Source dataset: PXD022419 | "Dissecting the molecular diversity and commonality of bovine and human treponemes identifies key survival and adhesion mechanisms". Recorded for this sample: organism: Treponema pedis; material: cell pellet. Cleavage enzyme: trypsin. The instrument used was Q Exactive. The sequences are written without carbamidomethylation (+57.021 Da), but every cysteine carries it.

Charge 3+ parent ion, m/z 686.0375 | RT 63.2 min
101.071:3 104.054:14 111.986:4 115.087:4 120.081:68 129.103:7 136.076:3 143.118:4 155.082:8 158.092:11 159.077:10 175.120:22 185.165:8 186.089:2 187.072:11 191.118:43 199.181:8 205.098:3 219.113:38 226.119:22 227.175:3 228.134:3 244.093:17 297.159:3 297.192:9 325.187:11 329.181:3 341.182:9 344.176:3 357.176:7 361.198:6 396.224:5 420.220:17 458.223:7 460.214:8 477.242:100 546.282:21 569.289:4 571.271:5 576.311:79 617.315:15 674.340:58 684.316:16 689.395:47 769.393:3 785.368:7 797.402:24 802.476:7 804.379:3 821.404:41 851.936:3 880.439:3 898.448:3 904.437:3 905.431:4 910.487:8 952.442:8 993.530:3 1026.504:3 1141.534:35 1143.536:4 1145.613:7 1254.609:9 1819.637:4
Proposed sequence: DAGLTPDKIDDILLVGGSTR [firm]
Mods: none; Precursor error: +2.9 ppm; Share of listed intensity explained: 48%; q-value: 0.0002; From protein: Chaperone protein DnaK (dnaK, S6A8V5); Position in protein: 320-339; Residues whose order the peaks leave open: D1-A2, P6-I9, G17-T19
Fragment annotation: 477.24 = y5 | 576.31 = y6 | 689.40 = y7 | 1141.53 = b11 | 175.12 = y1 | 244.09 = b3 | 420.22 = y4 | 684.32 = internal PDKIDD | 187.07 = b2 | 158.09 = y1-NH3 | 159.08 = a2 | 341.18 = internal PDK | 1254.61 = b12 | 460.21 = y5-NH3 | 199.18 = internal IL-CO | 458.22 = b5 | 1145.61 = y11 | 357.18 = b4 | 802.48 = y8 | 571.27 = b11²⁺ | 569.29 = internal PDKID | 1026.50 = b10 | 329.18 = a4 | 227.18 = internal IL